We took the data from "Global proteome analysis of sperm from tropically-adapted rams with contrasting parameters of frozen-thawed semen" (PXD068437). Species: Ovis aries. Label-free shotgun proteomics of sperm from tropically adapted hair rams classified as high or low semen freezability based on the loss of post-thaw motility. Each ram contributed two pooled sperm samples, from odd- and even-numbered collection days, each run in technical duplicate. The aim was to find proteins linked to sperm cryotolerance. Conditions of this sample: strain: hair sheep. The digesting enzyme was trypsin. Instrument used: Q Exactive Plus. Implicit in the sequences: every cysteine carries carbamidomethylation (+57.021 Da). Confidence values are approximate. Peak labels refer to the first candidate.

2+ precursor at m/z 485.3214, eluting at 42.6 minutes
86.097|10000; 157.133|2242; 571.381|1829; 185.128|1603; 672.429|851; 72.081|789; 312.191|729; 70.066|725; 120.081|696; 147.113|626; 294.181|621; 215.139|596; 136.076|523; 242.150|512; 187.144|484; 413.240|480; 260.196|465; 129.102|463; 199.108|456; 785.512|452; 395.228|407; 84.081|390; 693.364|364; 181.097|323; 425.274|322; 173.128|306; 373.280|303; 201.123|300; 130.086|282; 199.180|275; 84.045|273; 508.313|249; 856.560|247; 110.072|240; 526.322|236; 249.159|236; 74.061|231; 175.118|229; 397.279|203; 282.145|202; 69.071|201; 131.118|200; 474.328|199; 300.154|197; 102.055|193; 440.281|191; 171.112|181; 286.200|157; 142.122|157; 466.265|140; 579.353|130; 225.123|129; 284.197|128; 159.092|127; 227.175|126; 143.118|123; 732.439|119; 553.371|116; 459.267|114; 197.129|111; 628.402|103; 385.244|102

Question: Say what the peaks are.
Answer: 147.113 y1 +K, 260.196 y2 +I, 373.280 y3 +I, 474.328 y4 +T, 571.381 y5 +P, 672.429 y6 +T, 785.512 y7 +I, 185.128 b2 +LA, 129.102 y1-H2O, 130.086 y1-NH3, 553.371 y5-H2O, 579.353 b6-H2O, 157.133 a2, 171.112 internal TP-CO, 181.097 internal TP-H2O, 187.144 internal IT-CO, 197.129 internal IT-H2O, 199.108 internal TP, 199.180 internal II-CO, 215.139 internal IT, 227.175 internal II, 282.145 internal TPT-H2O, 294.181 internal ITP-H2O, 300.154 internal TPT, 312.191 internal ITP, 413.240 internal ITPT, 425.274 internal PTII, 70.066 imm. P, 74.061 imm. T, 84.081 imm. K-NH3, 86.097 imm. L/I

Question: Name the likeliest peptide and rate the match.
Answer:
#1 LAITPTIIK - firm

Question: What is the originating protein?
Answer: RAD52 motif-containing protein 1 (JEQ12_002645, A0A836A9S5), residues 903 to 911 (not unique: other genes encoding it, 1).

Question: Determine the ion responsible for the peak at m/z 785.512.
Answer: m/z 785.512 is labelled y7, which refers to the last 7 residues (ITPTIIK), charge 1+.

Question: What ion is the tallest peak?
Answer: It is imm. L/I at m/z 86.097: the immonium ion of leucine or isoleucine.